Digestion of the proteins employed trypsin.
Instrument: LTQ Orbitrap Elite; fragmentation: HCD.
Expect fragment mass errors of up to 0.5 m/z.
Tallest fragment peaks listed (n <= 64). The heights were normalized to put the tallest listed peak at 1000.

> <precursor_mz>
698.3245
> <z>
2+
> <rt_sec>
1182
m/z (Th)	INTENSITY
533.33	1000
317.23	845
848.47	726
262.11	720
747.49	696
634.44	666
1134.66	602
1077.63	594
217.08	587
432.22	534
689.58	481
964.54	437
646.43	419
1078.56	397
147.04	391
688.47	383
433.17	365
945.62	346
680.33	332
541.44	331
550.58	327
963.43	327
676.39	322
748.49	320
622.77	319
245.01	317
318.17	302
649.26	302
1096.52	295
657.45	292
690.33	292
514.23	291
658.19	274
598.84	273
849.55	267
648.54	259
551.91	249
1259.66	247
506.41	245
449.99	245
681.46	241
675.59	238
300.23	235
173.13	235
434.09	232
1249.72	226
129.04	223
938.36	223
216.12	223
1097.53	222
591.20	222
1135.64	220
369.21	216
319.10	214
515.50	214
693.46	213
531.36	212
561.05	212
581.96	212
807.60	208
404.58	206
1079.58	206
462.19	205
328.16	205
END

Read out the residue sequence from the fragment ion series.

With a charge of 2+, the precursor at m/z 698.3245 amounts to 1394.634 Da as a neutral molecule.

y series, read from the C-terminus, starting from water plus a proton (19.018):
y1 147.04: +128.02 = K/Q
y3 317.23: +170.19 = perhaps A + V, or G + L/I (order unknown)
y4 432.22: +114.99 = D
y5 533.33: +101.11 = T
y6 646.43: +113.10 = L/I
y7 747.49: +101.06 = T
y8 848.47: +100.98 = T
y9 963.43: +114.96 = D
y10 1077.63: +114.20 = N
y11 1134.66: +57.03 = G
Step from the final y ion to the whole peptide (MH+): 260.98 = perhaps F + N, or M(+15.99) + N (order unknown)

In the b series, reading runs from the N-terminus and begins at a proton (1.007):
b2 262.11: +261.10 = perhaps F + N, or M(+15.99) + N (order unknown)
b3 319.10: +56.99 = G
b? 649.26: +330.16 = a stretch of undetermined residues
b? 964.54: +315.28 = perhaps E + W (order unknown)

These steps get as far as (261.10 Da)GNDTTLTD(170.19 Da)(K/Q), leaving the gaps open. Mass does not tell L from I, so L stands for either.

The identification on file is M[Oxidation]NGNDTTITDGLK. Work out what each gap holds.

261.10 = M[Oxidation]N (calculated 261.078)
170.19 = GL (calculated 170.106)
Calculated mass 1394.635 Da; observed 1394.634 Da.

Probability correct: 0.99
Fragment assignments:
- y1-H2O, 129.04
- y1, 147.04
- b2-NH3, 245.01
- b2, 262.11
- y3-NH3, 300.23
- y3, 317.23
- b3, 319.10
- y4, 432.22
- y5, 533.33
- y6, 646.43
- b6, 649.26
- parent-H2O++, 689.58
- y7, 747.49
- y7 isotope, 748.49
- y8, 848.47
- y8 isotope, 849.55
- y9, 963.43
- b9, 964.54
- y10, 1077.63
- y10 isotope, 1078.56
- y11, 1134.66
- y11 isotope, 1135.64